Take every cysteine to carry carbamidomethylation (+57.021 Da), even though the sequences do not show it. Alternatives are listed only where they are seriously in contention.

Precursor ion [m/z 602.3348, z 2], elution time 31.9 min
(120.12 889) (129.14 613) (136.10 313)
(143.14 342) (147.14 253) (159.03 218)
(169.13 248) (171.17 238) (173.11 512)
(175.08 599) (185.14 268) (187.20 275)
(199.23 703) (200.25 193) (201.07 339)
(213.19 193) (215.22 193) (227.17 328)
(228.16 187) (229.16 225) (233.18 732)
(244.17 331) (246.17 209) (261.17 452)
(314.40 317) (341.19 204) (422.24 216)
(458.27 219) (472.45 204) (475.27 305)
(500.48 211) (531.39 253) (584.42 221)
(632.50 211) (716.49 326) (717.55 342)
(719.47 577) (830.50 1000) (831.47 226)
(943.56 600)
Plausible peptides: {"FLINIQYHR": 0.99}
Modified residues: none | Mass error: -0.8 ppm | Cleavages seen: 5 of 8 | From protein: Large ribosomal subunit protein bL28 (rpmB, P57188) | Position in protein: 29-37 | Stretches of unproven order: F1-L2, I5-Q6, Y7-H8
Fragment assignments: imm. Y at 136.10 | y1 at 175.08 | a2 at 233.18 | b2 at 261.17 | y3-NH3 at 458.27 | y7 2+ at 472.45 | y3 at 475.27 | b5-NH3 at 584.42 | y5 at 716.49 | y6 at 830.50 | y6 M+1 at 831.47 | y7 at 943.56

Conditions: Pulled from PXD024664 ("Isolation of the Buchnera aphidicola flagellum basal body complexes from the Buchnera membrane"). The sample was taken from Buchnera aphidicola str. APS (Acyrthosiphon pisum). The sample: strain: APS (symbiont of Acyrthosiphon pisum); material: Buchnera cells isolated from pea aphids; host: Acyrthosiphon pisum line LSR1, 4th instar. Proteins were digested with trypsin. Run on Orbitrap Fusion. Fragments were measured at unit resolution, so match them within 0.5 m/z.